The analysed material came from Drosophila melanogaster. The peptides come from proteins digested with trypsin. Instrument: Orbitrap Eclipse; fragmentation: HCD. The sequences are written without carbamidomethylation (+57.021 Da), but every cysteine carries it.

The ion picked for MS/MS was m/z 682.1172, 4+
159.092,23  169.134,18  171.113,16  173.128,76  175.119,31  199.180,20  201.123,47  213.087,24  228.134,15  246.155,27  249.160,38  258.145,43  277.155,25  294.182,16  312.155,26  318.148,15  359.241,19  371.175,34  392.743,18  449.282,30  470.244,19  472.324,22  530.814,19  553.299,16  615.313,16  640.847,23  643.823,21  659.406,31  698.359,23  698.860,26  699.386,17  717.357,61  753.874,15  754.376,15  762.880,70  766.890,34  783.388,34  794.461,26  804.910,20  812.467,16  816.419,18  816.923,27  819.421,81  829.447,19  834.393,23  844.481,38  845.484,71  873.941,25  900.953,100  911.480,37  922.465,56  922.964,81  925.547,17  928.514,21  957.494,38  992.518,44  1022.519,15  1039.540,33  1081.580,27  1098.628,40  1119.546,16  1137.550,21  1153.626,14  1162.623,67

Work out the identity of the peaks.
* 277.155 = y5(2+)
* 294.182 = y2
* 371.175 = b3
* 470.244 = b4
* 553.299 = y5
* 640.847 = y11(2+)
* 698.359 = y12(2+)
* 698.860 = y12(2+) isotope
* 699.386 = b6
* 753.874 = y13-18(2+)
* 754.376 = y13-17(2+)
* 762.880 = y13(2+)
* 783.388 = y7
* 794.461 = b7-18
* 812.467 = b7
* 819.421 = y14(2+)
* 900.953 = y15(2+)
* 911.480 = y8
* 925.547 = b8
* 957.494 = y16(2+)
* 1022.519 = y9-17
* 1039.540 = y9

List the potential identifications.
CPLVKTIIYIEDQLQKTETTGFK (99%)

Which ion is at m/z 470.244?
m/z 470.244 is labelled b4, which refers to the first 4 residues (CPLV), charge 1+.

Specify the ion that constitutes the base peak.
At m/z 900.953: y15(2+), corresponding to the last 15 residues (YIEDQLQKTETTGFK), charge 2+.

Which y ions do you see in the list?
y2, y5, y7, y8, y9, y11, y12, y13, y14, y15 and y16.

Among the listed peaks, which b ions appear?
b3, b4, b6, b7 and b8.